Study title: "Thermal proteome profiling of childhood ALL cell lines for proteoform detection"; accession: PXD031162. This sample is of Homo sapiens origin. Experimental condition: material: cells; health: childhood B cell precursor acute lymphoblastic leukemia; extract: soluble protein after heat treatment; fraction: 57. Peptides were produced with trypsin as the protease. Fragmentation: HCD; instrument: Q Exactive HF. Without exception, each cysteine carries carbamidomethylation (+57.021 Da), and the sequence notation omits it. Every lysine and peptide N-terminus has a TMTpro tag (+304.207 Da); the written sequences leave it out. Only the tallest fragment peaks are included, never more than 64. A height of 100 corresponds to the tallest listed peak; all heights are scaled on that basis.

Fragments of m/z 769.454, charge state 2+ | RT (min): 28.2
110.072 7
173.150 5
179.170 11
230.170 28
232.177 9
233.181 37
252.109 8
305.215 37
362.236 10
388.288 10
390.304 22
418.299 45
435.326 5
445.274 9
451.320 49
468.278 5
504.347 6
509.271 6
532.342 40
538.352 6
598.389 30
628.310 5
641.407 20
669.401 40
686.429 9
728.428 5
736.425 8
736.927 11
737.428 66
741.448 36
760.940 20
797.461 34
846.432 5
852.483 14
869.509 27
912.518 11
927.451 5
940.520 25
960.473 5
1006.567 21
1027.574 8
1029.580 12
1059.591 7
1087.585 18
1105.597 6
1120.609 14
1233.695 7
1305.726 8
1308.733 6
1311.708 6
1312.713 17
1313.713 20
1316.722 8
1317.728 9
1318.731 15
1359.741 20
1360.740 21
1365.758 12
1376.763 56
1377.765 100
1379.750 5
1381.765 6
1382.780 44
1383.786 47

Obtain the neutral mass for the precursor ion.
Applying (m/z − 1.00728) × 2 yields 1536.893 Da.

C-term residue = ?
It is lysine (K).

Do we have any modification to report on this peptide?
Yes, report methylation on E5.

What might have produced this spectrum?
LNHQE(+14.02)FK (0.90)

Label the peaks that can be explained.
imm. H at 110.072; intact tag at 305.215; a1+ at 390.304; b1+ at 418.299; y1+ at 451.320; a2+ at 504.347; b2+ at 532.342; y2+ at 598.389; a3+ at 641.407; b3+ at 669.401; y3+ at 741.448; prec-NH3++ at 760.940; b4+ at 797.461; y4-NH3+ at 852.483; y4+ at 869.509; a5+ at 912.518; b5+ at 940.520; y5+ at 1006.567; a6+ at 1059.591; b6+ at 1087.585; y6+ at 1120.609